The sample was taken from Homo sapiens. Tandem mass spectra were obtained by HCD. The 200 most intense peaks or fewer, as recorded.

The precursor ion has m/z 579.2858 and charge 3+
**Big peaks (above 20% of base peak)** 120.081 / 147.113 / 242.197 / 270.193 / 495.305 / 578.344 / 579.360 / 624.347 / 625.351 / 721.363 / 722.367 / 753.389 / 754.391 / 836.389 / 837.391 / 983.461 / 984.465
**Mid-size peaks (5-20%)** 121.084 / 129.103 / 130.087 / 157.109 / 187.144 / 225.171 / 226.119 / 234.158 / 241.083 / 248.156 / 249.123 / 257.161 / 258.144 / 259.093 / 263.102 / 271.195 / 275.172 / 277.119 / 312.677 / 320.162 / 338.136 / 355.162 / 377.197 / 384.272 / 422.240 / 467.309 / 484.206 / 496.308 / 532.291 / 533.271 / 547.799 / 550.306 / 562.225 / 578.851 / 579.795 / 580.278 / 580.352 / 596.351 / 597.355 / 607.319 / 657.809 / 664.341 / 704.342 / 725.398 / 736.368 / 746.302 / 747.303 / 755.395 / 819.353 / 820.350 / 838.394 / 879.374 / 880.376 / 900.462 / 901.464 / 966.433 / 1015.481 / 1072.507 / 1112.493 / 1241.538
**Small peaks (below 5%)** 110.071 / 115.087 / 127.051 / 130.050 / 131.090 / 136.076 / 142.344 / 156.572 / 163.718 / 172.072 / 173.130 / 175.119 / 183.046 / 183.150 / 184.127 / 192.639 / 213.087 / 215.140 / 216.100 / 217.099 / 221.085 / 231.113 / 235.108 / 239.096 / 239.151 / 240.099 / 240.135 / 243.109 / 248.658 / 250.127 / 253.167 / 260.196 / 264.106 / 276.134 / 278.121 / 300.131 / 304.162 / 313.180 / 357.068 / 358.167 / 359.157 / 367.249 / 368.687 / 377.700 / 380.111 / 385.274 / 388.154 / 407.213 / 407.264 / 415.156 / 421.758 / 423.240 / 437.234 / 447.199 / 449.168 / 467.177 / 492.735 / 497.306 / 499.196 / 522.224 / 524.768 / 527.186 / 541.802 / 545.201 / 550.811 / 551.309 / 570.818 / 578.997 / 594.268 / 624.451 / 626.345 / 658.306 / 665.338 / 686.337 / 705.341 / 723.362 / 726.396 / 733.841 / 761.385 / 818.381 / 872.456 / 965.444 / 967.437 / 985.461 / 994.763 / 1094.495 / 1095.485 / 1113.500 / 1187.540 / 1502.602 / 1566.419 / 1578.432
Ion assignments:
147.113  y1 +K
275.172  y2 +Q
422.240  y3 +F
664.341  y5 +NQ
721.363  y6 +G
836.389  y7 +D
983.461  y8 +F
1112.493  y9 +E
1241.538  y10 +E
270.193  b2 +RI
367.249  b3 +P
184.127  b3^2+
495.305  b4 +Q
248.156  b4^2+
624.347  b5 +E
312.677  b5^2+
753.389  b6 +E
377.197  b6^2+
900.462  b7 +F
1015.481  b8 +D
1072.507  b9 +G
657.809  b11^2+ +NQ
129.103  y1-H2O
130.087  y1-NH3
257.161  y2-H2O
258.144  y2-NH3
532.291  y4-H2O
533.271  y4-NH3
704.342  y6-NH3
818.381  y7-H2O
965.444  y8-H2O
966.433  y8-NH3
1094.495  y9-H2O
1095.485  y9-NH3
253.167  b2-NH3
175.119  b3-H2O^2+
239.151  b4-H2O^2+
607.319  b5-NH3
304.162  b5-NH3^2+
736.368  b6-NH3
368.687  b6-NH3^2+
242.197  a2
467.309  a4
596.351  a5
725.398  a6
172.072  GN internal
226.119  PQ internal
235.108  FD-CO internal
241.083  EE-H2O internal
243.109  NQ internal
249.123  EF-CO internal
259.093  EE internal
263.102  FD internal
276.134  QF internal
277.119  EF internal
300.131  GNQ internal
355.162  PQE internal
415.156  DGNQ internal
447.199  GNQF internal
449.168  EFDG internal
484.206  PQEE internal
746.302  PQEEFD internal
120.081  Imm-F
121.084  Imm-F iso1
131.090  y1-NH3 iso1
248.658  b4^2+ iso1
250.127  EF-CO internal iso1
264.106  FD internal iso1
271.195  b2 iso1
278.121  EF internal iso1
313.180  b5^2+ iso1
377.700  b6^2+ iso1
423.240  y3 iso1
496.308  b4 iso1
497.306  b4 iso2
597.355  a5 iso1
625.351  b5 iso1
658.306  b11^2+ iso1
705.341  y6-NH3 iso1
722.367  y6 iso1
726.396  a6 iso1
747.303  PQEEFD internal iso1
754.391  b6 iso1
755.395  b6 iso2
837.391  y7 iso1
838.394  y7 iso2
901.464  b7 iso1
967.437  y8-NH3 iso1
984.465  y8 iso1
985.461  y8 iso2
1113.500  y9 iso1
Proposed peptides:
  RIPQEEFDGNQFQK	confident, 99%
Chemical formula: C76H114N22O25
Error: +1.7 ppm
Explained intensity: 78%
Backbone bonds with an ion: 11 of 13